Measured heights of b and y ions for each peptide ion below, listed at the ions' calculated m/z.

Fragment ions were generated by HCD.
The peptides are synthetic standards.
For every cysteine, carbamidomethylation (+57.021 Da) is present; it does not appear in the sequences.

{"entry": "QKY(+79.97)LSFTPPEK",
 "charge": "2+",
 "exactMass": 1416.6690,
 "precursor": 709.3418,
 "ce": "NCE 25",
 "mz": [147.11,257.16,276.16,373.21,470.26,500.19,571.31,613.27,636.29,645.31,718.38,805.41,847.38,918.49,948.42,1161.52,1271.57],
 "int": [5,1,1,10,100,3,23,2,1,8,8,18,2,9,8,17,1],
 "label": ["y1","b2","y2","y3","y4","b3","y5","b4","b10(2+)","y10(2+)","y6","y7","b6","y8","b7","y9","b10"]}

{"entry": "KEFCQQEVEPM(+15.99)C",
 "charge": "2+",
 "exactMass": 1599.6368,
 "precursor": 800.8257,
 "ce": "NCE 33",
 "mz": [179.05,258.14,326.08,405.21,423.14,475.71,552.18,565.24,821.36,950.40,1049.47,1178.51],
 "int": [24,2,36,4,100,2,2,4,6,12,12,22],
 "label": ["y1","b2","y2","b3","y3","b7(2+)","y4","b4","b6","b7","b8","b9"]}

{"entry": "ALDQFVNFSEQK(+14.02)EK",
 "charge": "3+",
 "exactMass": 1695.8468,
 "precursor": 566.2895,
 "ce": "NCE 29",
 "mz": [147.11,185.13,300.16,418.27,455.24,512.26,546.32,561.79,575.28,635.33,675.37,699.36,756.87,762.40,813.41,909.47,1023.51,1122.58,1269.65],
 "int": [4,28,6,3,2,9,4,16,1,34,4,19,100,13,8,9,21,8,5],
 "label": ["y1","b2","b3","y3","y7(2+)","y8(2+)","y4","y9(2+)","b5","y10(2+)","y5","y11(2+)","y12(2+)","y6","y13(2+)","y7","y8","y9","y10"]}

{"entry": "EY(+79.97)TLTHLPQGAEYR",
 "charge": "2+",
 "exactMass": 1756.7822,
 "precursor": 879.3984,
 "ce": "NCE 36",
 "mz": [175.12,338.18,373.08,467.22,474.13,587.21,595.28,723.34,820.39,825.32,933.48,938.40,1070.54,1171.59],
 "int": [11,15,7,2,9,2,5,1,100,6,25,5,20,13],
 "label": ["y1","y2","b2","y3","b3","b4","y5","y6","y7","b6","y8","b7","y9","y10"]}

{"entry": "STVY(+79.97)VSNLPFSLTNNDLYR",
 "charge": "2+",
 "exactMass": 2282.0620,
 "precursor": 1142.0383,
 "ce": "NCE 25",
 "mz": [175.12,288.16,338.18,451.27,531.19,566.29,630.25,680.34,717.29,794.38,831.33,895.43,944.41,1008.51,1095.54,1188.53,1242.61,1339.66,1452.75,1566.79,1653.82,1752.89],
 "int": [5,3,4,5,22,3,16,4,3,7,8,19,45,7,12,2,4,100,10,4,10,2],
 "label": ["y1","b3","y2","y3","b4","y4","b5","y5","b6","y6","b7","y7","b8","y8","y9","b10","y10","y11","y12","y13","y14","y15"]}